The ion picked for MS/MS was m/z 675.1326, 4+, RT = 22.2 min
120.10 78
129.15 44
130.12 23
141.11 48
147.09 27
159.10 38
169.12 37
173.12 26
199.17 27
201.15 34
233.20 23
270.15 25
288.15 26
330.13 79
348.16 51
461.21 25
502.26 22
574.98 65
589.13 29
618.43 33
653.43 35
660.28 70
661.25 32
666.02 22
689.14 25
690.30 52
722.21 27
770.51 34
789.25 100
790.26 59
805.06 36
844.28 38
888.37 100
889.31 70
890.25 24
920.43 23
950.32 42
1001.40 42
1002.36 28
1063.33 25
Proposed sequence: APPGLKPGGPLKPPPGFVSNVTANSVAK
Probability correct: 0.90
Modified residues: none; Elemental formula: C124H201N33O34; Precursor mass error: -0.0 ppm; Share of listed intensity explained: 32%; Bond coverage: 7 of 27; Observed mass: 2696.501 Da
Labelled peaks: 147.09 = y1 +K; 159.10 = y3²⁺ +VA; 589.13 = y6 +ANS; 690.30 = y7 +T; 789.25 = y8 +V; 169.12 = b2 +AP; 805.06 = b17²⁺; 722.21 = b16-H2O²⁺; 141.11 = a2; 120.10 = imm(F); 790.26 = y8 13C

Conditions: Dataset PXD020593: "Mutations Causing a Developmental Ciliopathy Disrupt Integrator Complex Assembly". Organisms in this study: Drosophila melanogaster and Homo sapiens. Sample details: strain: S2. Proteolysis was carried out with trypsin. The instrument in this experiment was Orbitrap Fusion. Fragments were measured at unit resolution, so match them within 0.5 m/z.